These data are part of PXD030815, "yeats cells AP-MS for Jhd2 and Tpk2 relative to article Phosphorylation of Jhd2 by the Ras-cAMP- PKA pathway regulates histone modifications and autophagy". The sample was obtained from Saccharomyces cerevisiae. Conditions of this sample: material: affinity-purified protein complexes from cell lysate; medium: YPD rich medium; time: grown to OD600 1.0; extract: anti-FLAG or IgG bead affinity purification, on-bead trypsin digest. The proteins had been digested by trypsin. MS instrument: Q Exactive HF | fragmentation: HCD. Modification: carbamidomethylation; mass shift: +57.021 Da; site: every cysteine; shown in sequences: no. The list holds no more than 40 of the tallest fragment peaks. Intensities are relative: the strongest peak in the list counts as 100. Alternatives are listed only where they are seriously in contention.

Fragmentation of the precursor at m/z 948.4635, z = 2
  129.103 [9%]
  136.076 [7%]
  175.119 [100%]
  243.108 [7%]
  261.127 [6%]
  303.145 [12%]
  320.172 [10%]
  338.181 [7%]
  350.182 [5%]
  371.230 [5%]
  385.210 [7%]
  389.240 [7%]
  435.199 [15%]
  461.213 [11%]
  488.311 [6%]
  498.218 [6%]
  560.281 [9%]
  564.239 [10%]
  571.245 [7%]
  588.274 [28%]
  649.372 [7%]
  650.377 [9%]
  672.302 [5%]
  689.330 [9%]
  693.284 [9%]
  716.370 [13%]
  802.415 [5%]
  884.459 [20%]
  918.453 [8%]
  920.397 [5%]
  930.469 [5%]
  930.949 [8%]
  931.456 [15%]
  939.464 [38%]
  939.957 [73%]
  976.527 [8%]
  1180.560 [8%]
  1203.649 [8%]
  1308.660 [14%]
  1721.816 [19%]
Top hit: YRDEENIFIKPSNDR, high
PTMs: none
Molecular formula: C82H126N24O28
From protein: Actin-related protein 2/3 complex subunit 2 (ARC35, P53731)
Location: 172-186
Precursor neutral mass: 1894.912 Da
Residues whose order the peaks leave open: Y1-R2, N6-I7, F8-I9, P11-D14
Marked peaks: 136.076: Y immonium, 175.119: y1, 303.145: b2-NH3, 320.172: b2, 435.199: b3, 564.239: b4, 571.245: y5-NH3, 588.274: y5, 693.284: b5, 716.370: y6, 939.464: parent-H2O++, 939.957: parent-NH3++, 976.527: y8, 1180.560: b9, 1203.649: y10, 1308.660: b10, 1721.816: b14